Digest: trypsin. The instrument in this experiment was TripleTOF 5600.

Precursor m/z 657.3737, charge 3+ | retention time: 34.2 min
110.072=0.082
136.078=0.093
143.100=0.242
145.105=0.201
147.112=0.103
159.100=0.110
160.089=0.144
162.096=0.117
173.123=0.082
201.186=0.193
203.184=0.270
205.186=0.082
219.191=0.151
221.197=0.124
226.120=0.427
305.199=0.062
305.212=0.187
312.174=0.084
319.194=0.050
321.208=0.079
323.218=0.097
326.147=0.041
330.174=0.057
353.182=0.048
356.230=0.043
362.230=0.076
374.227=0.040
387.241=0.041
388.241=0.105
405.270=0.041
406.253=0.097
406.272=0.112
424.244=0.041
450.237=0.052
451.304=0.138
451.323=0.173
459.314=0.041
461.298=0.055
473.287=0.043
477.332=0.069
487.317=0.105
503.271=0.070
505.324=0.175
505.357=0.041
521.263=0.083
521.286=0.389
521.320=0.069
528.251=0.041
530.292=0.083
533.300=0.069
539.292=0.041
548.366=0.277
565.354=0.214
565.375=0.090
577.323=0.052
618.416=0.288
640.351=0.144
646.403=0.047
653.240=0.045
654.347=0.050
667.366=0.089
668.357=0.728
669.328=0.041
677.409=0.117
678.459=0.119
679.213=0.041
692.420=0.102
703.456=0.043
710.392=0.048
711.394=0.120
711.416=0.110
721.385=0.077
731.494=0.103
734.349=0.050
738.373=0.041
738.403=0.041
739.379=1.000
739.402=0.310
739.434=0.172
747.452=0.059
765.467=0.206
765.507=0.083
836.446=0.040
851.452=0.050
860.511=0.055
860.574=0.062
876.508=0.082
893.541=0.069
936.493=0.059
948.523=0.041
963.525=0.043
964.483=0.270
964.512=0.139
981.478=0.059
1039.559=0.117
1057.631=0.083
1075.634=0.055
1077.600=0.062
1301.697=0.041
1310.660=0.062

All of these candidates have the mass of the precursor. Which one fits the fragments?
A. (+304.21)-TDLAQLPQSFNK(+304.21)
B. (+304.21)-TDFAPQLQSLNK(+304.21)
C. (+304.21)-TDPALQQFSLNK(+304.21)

Candidate B.

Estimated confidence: firm
Peak identities:
| m/z | ion |
|---|---|
| 305.212 | intact tag |
| 406.253 | b1+ |
| 451.323 | y1+ |
| 503.271 | b2-H2O+ |
| 521.286 | b2+ |
| 565.354 | y2+ |
| 640.351 | a3+ |
| 668.357 | b3+ |
| 721.385 | b4-H2O+ |
| 739.402 | b4+ |
| 765.467 | y4+ |
| 836.446 | b5+ |
| 876.508 | y5-NH3+ |
| 893.541 | y5+ |
| 964.512 | b6+ |
| 1077.600 | b7+ |